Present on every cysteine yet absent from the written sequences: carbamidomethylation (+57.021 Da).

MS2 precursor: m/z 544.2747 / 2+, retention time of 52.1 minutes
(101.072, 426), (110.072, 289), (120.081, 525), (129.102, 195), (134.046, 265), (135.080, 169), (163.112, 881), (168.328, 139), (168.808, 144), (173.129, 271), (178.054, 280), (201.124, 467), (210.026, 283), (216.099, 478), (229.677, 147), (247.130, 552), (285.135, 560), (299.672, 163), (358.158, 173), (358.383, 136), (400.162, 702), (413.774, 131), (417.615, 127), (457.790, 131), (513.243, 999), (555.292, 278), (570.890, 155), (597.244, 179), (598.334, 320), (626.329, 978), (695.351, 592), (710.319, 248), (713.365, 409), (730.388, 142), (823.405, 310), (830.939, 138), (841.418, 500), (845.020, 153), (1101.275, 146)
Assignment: FHDLLSQLD
How sure: secure, 99%
Molecular formula: C49H74N12O16
Theoretical neutral mass: 1086.5346 Da
Mass error: +0.3 ppm
Explained intensity: 67%
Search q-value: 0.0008
Protein match: Signal transducer and activator of transcription 1-alpha/beta (STAT1, P42224)
Residues: 57-65
Residues the ladder does not order: F1-H2
Fragment ions:
ion	m/z
b4	513.243
b5	626.329
b3	400.162
b6-18	695.351
b2	285.135
y2	247.130
imm(F)	120.081
b7	841.418
int SQ	216.099
int LS	201.124
imm(Q)	101.072
b6	713.365
a5	598.334
b7-18	823.405
imm(H)	110.072
int LS-28	173.129
y1	134.046
y3-17	358.158

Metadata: Enzyme used for proteolysis: trypsin. The mass spectrometer used was Q Exactive, with HCD as the fragmentation method.